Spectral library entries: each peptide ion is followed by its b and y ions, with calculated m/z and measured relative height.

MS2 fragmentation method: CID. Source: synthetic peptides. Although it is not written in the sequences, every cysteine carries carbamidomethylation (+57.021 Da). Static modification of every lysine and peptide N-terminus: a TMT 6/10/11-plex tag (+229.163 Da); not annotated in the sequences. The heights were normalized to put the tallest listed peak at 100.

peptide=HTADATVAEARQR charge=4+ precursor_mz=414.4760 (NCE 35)
175.119/1 = y1
184.118/3 = b1²⁺
220.458/1 = y5³⁺
234.642/11 = b2²⁺
265.662/61 = y4²⁺
270.161/7 = b3²⁺
303.178/1 = y2
310.842/1 = y8³⁺
327.674/20 = b4²⁺
330.183/1 = y5²⁺
363.193/6 = b5²⁺
365.701/14 = y6²⁺
367.229/15 = b1
396.542/4 = y11³⁺
430.225/3 = y12³⁺
451.576/1 = b11³⁺
463.251/2 = b7²⁺
465.759/32 = y8²⁺
468.277/3 = b2
498.769/4 = b8²⁺
501.278/37 = y9²⁺
539.314/1 = b3
558.791/100 = y10²⁺
563.291/6 = b9²⁺
594.310/7 = y11²⁺
644.834/2 = y12²⁺
654.341/1 = b4

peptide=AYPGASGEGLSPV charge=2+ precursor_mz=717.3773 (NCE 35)
215.139/24 = y2
301.207/3 = b1
302.171/23 = y3
464.271/28 = b2
472.277/4 = y5
601.319/11 = y6
618.345/2 = b4
658.341/11 = y7
689.382/16 = b5
745.373/5 = y8
776.414/7 = b6
816.410/2 = y9
833.435/5 = b7
873.431/2 = y10
962.478/11 = b8
970.484/24 = y11
1019.500/4 = b9
1132.584/49 = b10
1133.547/27 = y12
1219.616/100 = b11

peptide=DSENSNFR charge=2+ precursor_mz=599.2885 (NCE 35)
175.119/10 = y1
262.135/4 = y4²⁺
322.187/10 = y2
345.197/61 = b1
383.678/3 = y6²⁺
427.194/2 = y7²⁺
432.229/24 = b2
436.230/9 = y3
523.262/20 = y4
561.272/93 = b3
637.305/69 = y5
675.315/52 = b4
762.347/33 = b5
766.348/21 = y6
853.380/100 = y7
876.390/80 = b6
1023.458/42 = b7